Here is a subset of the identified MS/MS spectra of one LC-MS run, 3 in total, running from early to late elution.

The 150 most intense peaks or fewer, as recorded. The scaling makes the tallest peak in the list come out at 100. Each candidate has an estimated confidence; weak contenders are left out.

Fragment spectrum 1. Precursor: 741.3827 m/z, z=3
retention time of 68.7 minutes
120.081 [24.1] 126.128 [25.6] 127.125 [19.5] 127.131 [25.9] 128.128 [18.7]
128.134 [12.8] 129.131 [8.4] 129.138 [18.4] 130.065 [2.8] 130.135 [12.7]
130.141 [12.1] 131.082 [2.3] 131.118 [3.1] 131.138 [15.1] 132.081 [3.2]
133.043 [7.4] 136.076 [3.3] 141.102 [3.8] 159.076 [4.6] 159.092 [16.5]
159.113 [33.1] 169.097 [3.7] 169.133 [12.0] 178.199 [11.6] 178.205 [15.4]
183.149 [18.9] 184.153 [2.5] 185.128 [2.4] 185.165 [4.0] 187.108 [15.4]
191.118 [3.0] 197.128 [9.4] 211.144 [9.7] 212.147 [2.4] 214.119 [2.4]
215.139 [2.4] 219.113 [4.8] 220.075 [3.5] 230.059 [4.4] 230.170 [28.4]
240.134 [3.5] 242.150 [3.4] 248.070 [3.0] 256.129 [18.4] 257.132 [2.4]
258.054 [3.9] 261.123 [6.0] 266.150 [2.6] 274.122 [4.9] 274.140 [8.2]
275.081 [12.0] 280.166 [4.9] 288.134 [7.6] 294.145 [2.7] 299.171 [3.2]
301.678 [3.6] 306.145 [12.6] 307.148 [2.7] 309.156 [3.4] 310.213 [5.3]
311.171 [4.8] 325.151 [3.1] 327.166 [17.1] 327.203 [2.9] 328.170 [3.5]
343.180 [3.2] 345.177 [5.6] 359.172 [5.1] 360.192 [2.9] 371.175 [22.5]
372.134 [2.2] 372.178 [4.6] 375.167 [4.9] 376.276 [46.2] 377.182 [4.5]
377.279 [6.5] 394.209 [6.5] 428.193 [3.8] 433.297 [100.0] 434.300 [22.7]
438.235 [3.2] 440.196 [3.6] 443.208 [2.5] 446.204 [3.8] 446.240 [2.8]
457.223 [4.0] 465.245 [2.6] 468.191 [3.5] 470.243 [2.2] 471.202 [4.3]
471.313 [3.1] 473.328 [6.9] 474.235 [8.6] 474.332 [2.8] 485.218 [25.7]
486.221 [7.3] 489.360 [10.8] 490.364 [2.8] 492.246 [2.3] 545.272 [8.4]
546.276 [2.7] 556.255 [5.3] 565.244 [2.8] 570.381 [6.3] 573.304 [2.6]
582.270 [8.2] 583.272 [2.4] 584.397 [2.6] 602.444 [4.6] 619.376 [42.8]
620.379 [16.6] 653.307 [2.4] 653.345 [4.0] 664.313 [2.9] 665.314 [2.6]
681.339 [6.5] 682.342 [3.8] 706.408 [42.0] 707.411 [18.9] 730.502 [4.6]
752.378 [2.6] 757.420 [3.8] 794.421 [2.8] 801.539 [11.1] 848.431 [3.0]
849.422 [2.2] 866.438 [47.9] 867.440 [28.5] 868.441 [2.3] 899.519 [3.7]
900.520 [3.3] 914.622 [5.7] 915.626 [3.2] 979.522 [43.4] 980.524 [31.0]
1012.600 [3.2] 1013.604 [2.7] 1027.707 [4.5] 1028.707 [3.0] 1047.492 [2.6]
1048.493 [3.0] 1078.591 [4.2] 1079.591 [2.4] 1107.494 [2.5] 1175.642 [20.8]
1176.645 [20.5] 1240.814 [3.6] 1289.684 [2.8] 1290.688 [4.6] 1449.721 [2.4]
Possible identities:
- SVSAFAPIC[+57.0215]NPVLC[+57.0215]SWGK[+229.1629]	99%
Annotated peaks: 120.081 imm(F) | 126.128 tag reporter | 127.125 tag reporter | 127.131 tag reporter | 128.128 tag reporter | 128.134 tag reporter | 129.131 tag reporter | 129.138 tag reporter | 130.135 tag reporter | 130.141 tag reporter | 131.082 SA-CO internal | 131.138 tag reporter | 133.043 imm(C(cam)) | 159.076 SA internal | 159.092 imm(W) | 159.113 a2 | 169.097 b2-H2O | 169.133 PV-CO internal | 183.149 PI-CO internal | 184.153 PI-CO internal iso1 | 187.108 b2 | 191.118 AF-CO internal | 197.128 PV internal | 211.144 PI internal | 212.147 PI internal iso1 | 219.113 AF internal | 220.075 C[+57.0215]S-CO internal | 230.059 C[+57.0215]S-H2O internal | 230.170 cleaved tag | 248.070 C[+57.0215]S internal | 256.129 b3-H2O | 257.132 b3-H2O iso1 | 274.122 IC[+57.0215] internal | 274.140 b3 | 275.081 C[+57.0215]N internal | 288.134 SAF-H2O internal | 301.678 y3-NH3^2+ | 306.145 SAF internal | 307.148 SAF internal iso1 | 310.213 PVL internal | 311.171 NPV internal | 327.166 b4-H2O | 328.170 b4-H2O iso1 | 345.177 b4 | 371.175 PIC[+57.0215] internal | 372.134 C[+57.0215]NP internal | 372.178 PIC[+57.0215] internal iso1 | 376.276 y1 | 377.182 SAFA internal | 377.279 y1 iso1 | 433.297 y2 | 434.300 y2 iso1 | 470.243 PVLC[+57.0215] internal | 471.202 C[+57.0215]NPV internal | 474.235 b5-H2O | 485.218 PIC[+57.0215]N internal | 486.221 PIC[+57.0215]N internal iso1 | 492.246 b5 | 545.272 b6-H2O | 546.276 b6-H2O iso1 | 582.270 PIC[+57.0215]NP internal | 583.272 PIC[+57.0215]NP internal iso1 | 619.376 y3 | 620.379 y3 iso1 | 681.339 PIC[+57.0215]NPV internal | 682.342 PIC[+57.0215]NPV internal iso1 | 706.408 y4 | 707.411 y4 iso1 | 848.431 y5-H2O | 866.438 y5 | 867.440 y5 iso1 | 868.441 y5 iso2 | 979.522 y6 | 980.524 y6 iso1 | 1047.492 b10 | 1048.493 b10 iso1 | 1078.591 y7 | 1079.591 y7 iso1 | 1175.642 y8 | 1176.645 y8 iso1 | 1289.684 y9 | 1449.721 y10

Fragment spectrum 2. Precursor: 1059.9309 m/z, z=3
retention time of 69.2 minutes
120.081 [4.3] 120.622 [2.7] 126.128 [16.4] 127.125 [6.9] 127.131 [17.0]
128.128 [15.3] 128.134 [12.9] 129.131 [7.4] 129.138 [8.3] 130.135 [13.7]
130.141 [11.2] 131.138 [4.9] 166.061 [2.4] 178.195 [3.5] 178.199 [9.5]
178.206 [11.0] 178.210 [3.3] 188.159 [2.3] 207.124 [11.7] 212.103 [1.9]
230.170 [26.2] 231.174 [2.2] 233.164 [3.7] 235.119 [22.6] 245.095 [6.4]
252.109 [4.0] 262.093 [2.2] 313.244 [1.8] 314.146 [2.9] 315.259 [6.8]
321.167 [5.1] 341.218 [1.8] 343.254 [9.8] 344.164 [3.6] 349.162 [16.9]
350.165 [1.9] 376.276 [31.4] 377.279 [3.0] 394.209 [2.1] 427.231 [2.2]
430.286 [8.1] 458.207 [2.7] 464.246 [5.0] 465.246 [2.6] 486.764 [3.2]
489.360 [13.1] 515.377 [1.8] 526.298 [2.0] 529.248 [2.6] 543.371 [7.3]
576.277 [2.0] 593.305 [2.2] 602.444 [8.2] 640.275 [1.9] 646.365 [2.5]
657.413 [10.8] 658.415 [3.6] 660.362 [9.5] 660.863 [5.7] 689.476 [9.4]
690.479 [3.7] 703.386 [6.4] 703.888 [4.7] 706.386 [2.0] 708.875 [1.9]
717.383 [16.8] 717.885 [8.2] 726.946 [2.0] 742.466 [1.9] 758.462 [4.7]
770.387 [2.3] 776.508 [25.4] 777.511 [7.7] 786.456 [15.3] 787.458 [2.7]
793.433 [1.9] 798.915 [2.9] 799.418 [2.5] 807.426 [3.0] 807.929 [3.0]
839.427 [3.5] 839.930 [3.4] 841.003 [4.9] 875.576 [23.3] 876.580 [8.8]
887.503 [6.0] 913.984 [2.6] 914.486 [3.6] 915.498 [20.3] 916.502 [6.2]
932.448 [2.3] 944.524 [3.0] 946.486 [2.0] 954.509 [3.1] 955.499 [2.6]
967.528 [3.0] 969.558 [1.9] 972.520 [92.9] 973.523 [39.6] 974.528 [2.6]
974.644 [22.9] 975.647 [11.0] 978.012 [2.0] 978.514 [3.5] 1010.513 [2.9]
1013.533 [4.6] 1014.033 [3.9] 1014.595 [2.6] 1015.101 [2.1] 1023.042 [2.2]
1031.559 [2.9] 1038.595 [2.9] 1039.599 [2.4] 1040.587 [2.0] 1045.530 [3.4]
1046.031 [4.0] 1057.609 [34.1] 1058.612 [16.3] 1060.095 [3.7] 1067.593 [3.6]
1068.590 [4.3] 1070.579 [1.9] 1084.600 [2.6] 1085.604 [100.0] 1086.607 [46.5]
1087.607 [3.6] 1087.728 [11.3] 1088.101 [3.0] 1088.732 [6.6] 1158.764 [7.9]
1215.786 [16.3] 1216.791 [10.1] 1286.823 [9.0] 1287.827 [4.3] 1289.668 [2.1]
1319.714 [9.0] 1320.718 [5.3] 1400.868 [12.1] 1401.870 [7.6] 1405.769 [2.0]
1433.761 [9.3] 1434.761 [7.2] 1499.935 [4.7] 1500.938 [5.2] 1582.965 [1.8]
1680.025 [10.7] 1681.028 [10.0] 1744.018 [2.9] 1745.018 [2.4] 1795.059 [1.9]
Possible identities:
- [+229.1629]-LSLNEEGIPHNPM[+15.9949]VNAGAIVVSSLIK[+229.1629] picked at isotope +1	95%
Annotated peaks: 126.128 tag reporter | 127.125 tag reporter | 127.131 tag reporter | 128.128 tag reporter | 128.134 tag reporter | 129.131 tag reporter | 129.138 tag reporter | 130.135 tag reporter | 130.141 tag reporter | 131.138 tag reporter | 207.124 PH-CO internal | 212.103 NP internal | 230.170 cleaved tag | 231.174 cleaved tag iso1 | 235.119 PH internal | 245.095 PM[+15.9949] internal | 252.109 HN internal | 314.146 NAGA internal | 315.259 a1 | 341.218 GAIV internal | 343.254 b1 | 344.164 PM[+15.9949]V internal | 349.162 PHN internal | 350.165 PHN internal iso1 | 376.276 y1 | 377.279 y1 iso1 | 430.286 b2 | 458.207 NPM[+15.9949]V internal | 489.360 y2 | 515.377 a3 | 543.371 b3 | 602.444 y3 | 657.413 b4 | 658.415 b4 iso1 | 660.362 b10^2+ | 660.863 b10^2+ iso1 | 689.476 y4 | 690.479 y4 iso1 | 708.875 b11-NH3^2+ | 717.383 b11^2+ | 717.885 b11^2+ iso1 | 758.462 a5 | 776.508 y5 | 777.511 y5 iso1 | 786.456 b5 | 787.458 b5 iso1 | 839.427 b13^2+ | 839.930 b13^2+ iso1 | 875.576 y6 | 876.580 y6 iso1 | 887.503 a6 | 915.498 b6 | 916.502 y24^3+ | 944.524 a7 | 954.509 b7-H2O | 955.499 b7-NH3 | 972.520 b7 | 973.523 b7 iso1 | 974.528 b7 iso2 | 974.644 y7 | 975.647 y7 iso1 | 1045.530 b18^2+ | 1046.031 b18^2+ iso1 | 1057.609 a8 | 1058.612 a8 iso1 | 1067.593 b8-H2O | 1068.590 b8-H2O iso1 | 1085.604 b8 | 1086.607 b8 iso1 | 1087.607 b8 iso2 | 1087.728 y8 | 1088.732 y8 iso1 | 1158.764 y9 | 1215.786 y10 | 1216.791 y10 iso1 | 1286.823 y11 | 1287.827 y11 iso1 | 1319.714 b10 | 1320.718 b10 iso1 | 1400.868 y12 | 1401.870 y12 iso1 | 1405.769 a11 | 1433.761 b11 | 1434.761 b11 iso1 | 1499.935 y13 | 1500.938 y13 iso1 | 1582.965 y14-CH4SO | 1680.025 y15-CH4SO | 1681.028 y15-CH4SO iso1 | 1744.018 y15 | 1745.018 y15 iso1

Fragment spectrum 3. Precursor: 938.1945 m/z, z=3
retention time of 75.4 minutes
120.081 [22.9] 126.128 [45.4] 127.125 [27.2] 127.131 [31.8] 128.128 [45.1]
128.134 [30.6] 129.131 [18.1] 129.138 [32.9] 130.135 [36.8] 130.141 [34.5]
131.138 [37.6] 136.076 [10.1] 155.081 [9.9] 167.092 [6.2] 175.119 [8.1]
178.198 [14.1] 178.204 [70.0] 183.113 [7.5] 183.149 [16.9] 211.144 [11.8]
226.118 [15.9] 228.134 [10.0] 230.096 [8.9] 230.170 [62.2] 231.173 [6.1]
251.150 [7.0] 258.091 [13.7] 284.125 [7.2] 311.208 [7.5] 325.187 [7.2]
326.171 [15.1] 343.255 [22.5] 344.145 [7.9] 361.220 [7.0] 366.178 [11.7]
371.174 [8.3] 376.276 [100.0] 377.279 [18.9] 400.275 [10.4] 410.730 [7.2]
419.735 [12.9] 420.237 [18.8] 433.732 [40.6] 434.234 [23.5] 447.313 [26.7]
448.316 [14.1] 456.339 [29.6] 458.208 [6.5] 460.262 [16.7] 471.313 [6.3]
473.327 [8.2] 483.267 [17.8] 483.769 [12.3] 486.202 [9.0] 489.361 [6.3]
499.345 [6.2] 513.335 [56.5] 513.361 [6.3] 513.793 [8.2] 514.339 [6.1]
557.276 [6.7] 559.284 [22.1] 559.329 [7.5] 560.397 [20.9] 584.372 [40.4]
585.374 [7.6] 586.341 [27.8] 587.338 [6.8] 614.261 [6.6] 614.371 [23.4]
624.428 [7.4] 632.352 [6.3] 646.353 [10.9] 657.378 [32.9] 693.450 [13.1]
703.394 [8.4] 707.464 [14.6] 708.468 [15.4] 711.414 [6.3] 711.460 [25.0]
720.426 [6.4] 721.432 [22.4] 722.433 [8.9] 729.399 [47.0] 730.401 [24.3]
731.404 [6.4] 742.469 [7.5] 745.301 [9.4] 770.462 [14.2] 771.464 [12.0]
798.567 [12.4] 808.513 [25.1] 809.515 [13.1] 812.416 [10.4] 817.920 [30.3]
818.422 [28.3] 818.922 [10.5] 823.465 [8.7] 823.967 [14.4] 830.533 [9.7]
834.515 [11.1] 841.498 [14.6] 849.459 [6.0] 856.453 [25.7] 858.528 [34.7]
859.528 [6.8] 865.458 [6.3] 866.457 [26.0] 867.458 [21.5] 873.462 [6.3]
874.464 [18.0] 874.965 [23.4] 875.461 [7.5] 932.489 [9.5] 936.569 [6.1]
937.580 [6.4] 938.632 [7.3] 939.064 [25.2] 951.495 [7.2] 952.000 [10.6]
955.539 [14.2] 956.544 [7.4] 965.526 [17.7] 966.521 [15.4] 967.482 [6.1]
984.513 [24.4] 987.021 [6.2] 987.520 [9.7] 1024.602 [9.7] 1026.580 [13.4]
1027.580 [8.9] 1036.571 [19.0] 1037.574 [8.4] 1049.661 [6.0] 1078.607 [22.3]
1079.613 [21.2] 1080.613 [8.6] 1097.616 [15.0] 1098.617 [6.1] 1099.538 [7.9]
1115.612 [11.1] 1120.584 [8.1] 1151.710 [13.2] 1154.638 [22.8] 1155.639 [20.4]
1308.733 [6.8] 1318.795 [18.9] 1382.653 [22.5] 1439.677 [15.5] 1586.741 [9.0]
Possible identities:
- [+229.1629]-IGVDN[+0.9840]HVLPLDC[+57.0215]VTLQTFLAK[+229.1629]	99%
Annotated peaks: 120.081 imm(F) | 126.128 tag reporter | 127.125 tag reporter | 127.131 tag reporter | 128.128 tag reporter | 128.134 tag reporter | 129.131 tag reporter | 129.138 tag reporter | 130.135 tag reporter | 130.141 tag reporter | 131.138 tag reporter | 230.170 cleaved tag | 231.173 cleaved tag iso1 | 326.171 PLD internal | 343.255 b1 | 376.276 y1 | 377.279 y1 iso1 | 400.275 b2 | 433.732 b6^2+ | 434.234 b6^2+ iso1 | 447.313 y2 | 448.316 y2 iso1 | 483.267 b7^2+ | 483.769 b7^2+ iso1 | 486.202 PLDC[+57.0215] internal | 499.345 b3 | 560.397 y3 | 614.371 b4 | 707.464 y4 | 729.399 b5 | 730.401 b5 iso1 | 731.404 b5 iso2 | 808.513 y5 | 809.515 y5 iso1 | 866.457 b6 | 867.458 b6 iso1 | 873.462 b14-H2O^2+ | 936.569 y6 | 937.580 y6 iso1 | 965.526 b7 | 1049.661 y7 | 1078.607 b8 | 1079.613 b8 iso1 | 1080.613 b8 iso2

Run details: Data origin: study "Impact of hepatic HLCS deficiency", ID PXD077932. Taxon: Mus musculus. Sample conditions: run type: fraction series; material: liver; genotype: Hlcs floxed; time: 24 h fasted; tmt mix: eGFP-injected control and iCre-injected Hlcs liver knockout; fraction: 11. The peptides result from digestion with trypsin. Spectra were recorded on Orbitrap Fusion Lumos using HCD fragmentation.